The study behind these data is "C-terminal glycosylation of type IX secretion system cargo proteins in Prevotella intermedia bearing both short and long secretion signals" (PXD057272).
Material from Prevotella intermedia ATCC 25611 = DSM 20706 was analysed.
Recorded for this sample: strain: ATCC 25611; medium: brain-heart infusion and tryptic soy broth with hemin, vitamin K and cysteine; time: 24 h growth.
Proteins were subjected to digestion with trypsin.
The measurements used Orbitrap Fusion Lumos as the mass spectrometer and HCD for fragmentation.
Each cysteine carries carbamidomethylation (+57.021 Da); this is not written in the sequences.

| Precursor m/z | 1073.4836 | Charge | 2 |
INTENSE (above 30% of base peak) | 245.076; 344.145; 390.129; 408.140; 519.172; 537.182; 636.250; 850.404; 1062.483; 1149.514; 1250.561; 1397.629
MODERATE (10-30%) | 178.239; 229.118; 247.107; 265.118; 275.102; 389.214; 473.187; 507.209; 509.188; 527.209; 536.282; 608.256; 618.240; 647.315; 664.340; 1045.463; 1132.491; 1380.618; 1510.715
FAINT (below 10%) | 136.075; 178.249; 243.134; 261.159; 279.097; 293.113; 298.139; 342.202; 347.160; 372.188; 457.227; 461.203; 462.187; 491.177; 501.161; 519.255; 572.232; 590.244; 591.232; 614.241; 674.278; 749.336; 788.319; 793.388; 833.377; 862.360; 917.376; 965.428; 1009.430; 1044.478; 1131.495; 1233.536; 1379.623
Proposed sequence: EYDEVIFTSPDGEQFNQK
Estimated probability: 0.99
Modifications: none; Calculated monoisotopic mass: 2144.9538 Da; Explained intensity: 88%; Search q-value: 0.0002; Source protein: tRNA (guanine-N(1)-)-methyltransferase (trmD, A0A2A6EBK4); Position in protein: 79-96; Species: Prevotella intermedia; Observed mass: 2144.953 Da; Order not fixed by the main ion series: E1-Y2, N16-K18
Interpreted peaks:
  1062.483 y9
  1397.629 y12
  1149.514 y10
  245.076 int. DE
  1250.561 y11
  390.129 b3-18
  537.182 b4
  850.404 y7
  408.140 b3
  344.145 int. DEV
  519.172 b4-18
  636.250 b5
  1510.715 y13
  536.282 y4
  275.102 b2-18
  1045.463 y9-17
  664.340 y5
  608.256 a5
  389.214 y3
  618.240 b5-18
  265.118 a2
  509.188 a4
  229.118 int. EV
  527.209 int. PDGEQ
  507.209 int. YDEV
  647.315 y5-17
  1380.618 y12-18+i
  1132.491 y10-17
  279.097 int. YD
  965.428 y8
  136.075 imm. Y
  674.278 int. PDGEQF
  749.336 b6
  1379.623 y12-18
  833.377 y7-17
  1131.495 y10-18
  793.388 y6
  457.227 int. DEVI
  261.159 int. IF
  1044.478 y9-18
  1233.536 y11-17
  372.188 y3-17
  342.202 int. EVI
  293.113 b2
  519.255 y4-17